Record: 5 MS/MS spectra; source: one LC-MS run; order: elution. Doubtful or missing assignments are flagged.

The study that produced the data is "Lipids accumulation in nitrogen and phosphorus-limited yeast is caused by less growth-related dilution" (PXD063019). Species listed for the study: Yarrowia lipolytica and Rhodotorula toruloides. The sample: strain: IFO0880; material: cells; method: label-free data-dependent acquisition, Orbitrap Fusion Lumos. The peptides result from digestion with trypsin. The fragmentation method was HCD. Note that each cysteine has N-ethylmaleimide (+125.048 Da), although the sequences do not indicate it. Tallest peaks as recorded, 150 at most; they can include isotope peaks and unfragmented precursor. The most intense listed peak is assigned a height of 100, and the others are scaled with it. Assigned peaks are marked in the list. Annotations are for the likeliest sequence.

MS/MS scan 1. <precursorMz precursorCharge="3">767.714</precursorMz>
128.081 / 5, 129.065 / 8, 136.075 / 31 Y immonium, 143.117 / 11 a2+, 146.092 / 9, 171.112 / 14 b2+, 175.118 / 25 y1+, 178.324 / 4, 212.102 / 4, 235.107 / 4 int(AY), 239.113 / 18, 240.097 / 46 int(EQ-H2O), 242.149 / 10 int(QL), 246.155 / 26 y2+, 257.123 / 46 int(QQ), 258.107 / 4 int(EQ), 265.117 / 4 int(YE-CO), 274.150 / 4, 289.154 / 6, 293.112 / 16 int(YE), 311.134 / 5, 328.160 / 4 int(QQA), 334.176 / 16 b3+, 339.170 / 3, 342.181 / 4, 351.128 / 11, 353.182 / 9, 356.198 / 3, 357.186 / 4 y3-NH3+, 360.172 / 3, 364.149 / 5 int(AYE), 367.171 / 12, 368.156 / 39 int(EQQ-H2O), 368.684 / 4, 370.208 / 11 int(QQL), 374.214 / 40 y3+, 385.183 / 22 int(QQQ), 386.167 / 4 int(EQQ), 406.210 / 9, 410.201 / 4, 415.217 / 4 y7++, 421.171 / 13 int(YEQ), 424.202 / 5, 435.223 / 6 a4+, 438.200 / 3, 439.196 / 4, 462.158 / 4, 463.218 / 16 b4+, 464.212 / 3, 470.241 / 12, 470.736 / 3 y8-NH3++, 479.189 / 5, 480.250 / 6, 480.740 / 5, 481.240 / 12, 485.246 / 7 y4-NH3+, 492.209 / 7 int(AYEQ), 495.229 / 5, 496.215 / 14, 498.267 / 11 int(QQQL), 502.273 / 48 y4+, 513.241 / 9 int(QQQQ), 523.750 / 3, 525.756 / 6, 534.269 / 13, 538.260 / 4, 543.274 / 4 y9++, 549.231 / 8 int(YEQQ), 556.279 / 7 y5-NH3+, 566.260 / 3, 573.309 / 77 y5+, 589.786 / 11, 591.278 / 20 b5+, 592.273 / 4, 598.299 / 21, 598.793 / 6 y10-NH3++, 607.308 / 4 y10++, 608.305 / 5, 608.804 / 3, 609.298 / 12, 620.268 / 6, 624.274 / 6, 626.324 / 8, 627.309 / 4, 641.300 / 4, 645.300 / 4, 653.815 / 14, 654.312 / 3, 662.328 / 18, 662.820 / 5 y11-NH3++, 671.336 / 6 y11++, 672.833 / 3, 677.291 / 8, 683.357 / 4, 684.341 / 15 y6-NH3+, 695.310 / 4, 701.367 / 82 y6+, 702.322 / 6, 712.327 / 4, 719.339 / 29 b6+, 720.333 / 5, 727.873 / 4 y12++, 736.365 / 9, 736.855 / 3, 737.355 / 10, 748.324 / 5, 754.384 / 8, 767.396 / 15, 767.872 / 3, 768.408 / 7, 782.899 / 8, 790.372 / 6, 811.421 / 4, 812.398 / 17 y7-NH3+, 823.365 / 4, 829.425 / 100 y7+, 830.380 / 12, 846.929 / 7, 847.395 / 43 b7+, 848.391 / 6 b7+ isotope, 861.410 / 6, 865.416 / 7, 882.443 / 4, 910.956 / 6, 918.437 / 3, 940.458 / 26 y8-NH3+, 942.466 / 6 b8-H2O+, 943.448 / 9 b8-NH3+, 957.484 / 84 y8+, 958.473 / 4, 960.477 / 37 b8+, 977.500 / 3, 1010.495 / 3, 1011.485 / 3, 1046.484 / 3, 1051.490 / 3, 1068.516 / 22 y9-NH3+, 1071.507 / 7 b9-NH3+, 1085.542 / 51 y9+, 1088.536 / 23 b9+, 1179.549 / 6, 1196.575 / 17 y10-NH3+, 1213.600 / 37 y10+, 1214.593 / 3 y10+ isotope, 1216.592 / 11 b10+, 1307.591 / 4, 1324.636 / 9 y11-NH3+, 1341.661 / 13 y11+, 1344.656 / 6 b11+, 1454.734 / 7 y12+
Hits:
1) VAYEQQQLQQQQQQAQQAR [0.99]

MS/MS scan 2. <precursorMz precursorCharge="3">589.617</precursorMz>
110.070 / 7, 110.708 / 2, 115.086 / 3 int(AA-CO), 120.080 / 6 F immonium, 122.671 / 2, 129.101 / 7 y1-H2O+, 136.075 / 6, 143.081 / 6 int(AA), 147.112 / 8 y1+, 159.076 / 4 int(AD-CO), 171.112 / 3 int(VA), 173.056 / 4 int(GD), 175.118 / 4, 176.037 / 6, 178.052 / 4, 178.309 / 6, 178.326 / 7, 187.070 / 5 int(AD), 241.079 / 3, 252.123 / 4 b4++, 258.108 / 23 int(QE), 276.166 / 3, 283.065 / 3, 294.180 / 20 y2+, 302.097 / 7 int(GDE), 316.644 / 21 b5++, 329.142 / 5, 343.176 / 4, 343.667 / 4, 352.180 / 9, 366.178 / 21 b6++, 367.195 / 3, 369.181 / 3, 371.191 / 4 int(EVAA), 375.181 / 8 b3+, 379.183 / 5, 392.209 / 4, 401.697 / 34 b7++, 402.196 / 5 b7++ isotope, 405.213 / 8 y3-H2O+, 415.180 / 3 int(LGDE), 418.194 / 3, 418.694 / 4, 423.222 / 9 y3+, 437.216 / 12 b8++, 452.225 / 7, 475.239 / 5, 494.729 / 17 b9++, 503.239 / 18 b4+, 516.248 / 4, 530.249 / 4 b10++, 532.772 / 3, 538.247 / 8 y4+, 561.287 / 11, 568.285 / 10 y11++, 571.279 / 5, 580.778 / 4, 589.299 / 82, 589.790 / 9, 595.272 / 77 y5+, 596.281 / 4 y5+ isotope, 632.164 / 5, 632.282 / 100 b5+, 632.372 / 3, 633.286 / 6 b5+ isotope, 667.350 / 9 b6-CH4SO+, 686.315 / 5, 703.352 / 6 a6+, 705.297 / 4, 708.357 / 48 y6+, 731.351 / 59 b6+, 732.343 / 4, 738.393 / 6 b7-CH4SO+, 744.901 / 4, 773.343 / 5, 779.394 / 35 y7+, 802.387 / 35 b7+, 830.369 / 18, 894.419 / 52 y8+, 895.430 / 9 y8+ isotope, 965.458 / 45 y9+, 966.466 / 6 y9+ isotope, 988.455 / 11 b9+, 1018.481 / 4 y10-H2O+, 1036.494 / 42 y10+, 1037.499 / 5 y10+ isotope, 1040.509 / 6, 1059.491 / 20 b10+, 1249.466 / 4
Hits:
1) RM[Oxidation]AQEVAADALGDEFK [0.99]

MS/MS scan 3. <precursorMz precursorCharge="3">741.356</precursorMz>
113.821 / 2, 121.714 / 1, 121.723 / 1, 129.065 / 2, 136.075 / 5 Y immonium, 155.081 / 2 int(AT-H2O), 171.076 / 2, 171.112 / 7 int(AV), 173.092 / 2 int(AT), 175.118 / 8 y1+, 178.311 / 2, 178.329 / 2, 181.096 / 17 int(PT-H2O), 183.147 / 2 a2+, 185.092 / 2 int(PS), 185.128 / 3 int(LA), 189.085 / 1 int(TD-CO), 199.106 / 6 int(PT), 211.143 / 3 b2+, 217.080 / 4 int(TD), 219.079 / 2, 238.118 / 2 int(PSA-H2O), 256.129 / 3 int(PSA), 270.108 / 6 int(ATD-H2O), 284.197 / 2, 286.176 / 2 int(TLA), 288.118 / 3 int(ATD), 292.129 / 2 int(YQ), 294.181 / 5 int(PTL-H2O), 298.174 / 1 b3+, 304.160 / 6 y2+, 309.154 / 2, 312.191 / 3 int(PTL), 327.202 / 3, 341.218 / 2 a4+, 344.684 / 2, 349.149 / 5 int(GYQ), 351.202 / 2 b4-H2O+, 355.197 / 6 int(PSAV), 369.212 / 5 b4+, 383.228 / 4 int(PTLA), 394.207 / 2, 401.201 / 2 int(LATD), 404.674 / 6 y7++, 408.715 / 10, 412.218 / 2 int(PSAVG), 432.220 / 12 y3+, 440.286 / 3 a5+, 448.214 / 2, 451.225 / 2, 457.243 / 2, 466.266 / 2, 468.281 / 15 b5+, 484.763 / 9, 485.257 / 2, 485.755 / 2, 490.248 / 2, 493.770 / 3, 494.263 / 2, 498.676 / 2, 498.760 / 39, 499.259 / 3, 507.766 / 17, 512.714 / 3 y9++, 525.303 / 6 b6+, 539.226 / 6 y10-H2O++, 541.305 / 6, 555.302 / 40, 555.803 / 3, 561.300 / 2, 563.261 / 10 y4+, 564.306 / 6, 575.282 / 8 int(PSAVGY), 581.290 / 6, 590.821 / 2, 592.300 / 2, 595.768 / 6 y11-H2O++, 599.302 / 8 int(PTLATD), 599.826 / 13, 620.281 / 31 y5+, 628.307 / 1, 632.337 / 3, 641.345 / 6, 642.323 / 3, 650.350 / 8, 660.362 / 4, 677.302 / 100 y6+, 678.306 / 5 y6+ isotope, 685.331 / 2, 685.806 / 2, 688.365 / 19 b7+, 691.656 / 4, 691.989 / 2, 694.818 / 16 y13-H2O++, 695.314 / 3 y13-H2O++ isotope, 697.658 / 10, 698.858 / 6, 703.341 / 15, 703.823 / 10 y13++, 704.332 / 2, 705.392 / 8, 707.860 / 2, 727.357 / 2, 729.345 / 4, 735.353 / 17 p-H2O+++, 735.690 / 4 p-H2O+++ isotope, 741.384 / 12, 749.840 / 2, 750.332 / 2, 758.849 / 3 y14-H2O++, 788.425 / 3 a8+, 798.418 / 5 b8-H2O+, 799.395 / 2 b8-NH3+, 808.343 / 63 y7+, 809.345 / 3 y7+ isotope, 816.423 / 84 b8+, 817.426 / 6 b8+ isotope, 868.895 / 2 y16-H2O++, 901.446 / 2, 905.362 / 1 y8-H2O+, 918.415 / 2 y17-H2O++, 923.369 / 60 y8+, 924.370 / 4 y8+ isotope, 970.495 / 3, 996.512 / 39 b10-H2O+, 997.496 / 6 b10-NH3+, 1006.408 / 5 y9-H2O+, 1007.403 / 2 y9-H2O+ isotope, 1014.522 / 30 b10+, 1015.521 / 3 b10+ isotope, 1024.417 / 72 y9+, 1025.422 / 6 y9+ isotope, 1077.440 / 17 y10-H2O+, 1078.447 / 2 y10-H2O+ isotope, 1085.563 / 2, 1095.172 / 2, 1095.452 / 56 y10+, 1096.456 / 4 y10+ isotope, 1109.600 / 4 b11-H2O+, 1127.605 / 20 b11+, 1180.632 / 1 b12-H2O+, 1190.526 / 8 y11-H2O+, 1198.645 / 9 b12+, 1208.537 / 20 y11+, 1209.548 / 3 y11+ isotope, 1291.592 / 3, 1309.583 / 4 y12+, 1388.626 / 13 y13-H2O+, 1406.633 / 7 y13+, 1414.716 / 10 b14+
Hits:
1) IPSAVGYQPTLATDMGGMQER [0.80]
2) PISAVGYQPTLATDMGGMQER [0.15]
The peaks leave doubt about the order of one residue pair.

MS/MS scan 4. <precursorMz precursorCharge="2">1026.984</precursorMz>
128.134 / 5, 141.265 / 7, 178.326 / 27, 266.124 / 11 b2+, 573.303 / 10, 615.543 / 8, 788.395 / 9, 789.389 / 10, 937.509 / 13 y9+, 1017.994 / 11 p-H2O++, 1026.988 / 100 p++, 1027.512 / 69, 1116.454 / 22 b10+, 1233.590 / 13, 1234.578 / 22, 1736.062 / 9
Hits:
1) HQDFAEATSEPGLTFAFGK [0.60]

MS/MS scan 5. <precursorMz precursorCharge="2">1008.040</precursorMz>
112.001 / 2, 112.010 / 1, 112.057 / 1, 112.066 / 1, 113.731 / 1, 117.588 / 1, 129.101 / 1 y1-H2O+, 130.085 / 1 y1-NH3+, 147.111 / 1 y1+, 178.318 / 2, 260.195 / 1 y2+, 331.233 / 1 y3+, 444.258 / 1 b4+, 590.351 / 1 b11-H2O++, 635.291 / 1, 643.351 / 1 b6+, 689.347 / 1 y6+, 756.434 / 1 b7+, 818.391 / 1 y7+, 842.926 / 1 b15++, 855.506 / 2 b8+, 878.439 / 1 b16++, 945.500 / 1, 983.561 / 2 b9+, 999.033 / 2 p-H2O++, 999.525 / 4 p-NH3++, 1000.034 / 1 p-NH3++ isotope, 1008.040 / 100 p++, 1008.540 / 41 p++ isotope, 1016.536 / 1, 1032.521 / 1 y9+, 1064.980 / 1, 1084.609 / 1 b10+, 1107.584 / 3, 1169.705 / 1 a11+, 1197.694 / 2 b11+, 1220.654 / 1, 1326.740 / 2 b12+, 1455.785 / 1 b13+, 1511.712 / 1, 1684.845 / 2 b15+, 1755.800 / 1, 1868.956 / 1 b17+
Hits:
1) RSTVAQLVQTLEENDALK [0.99]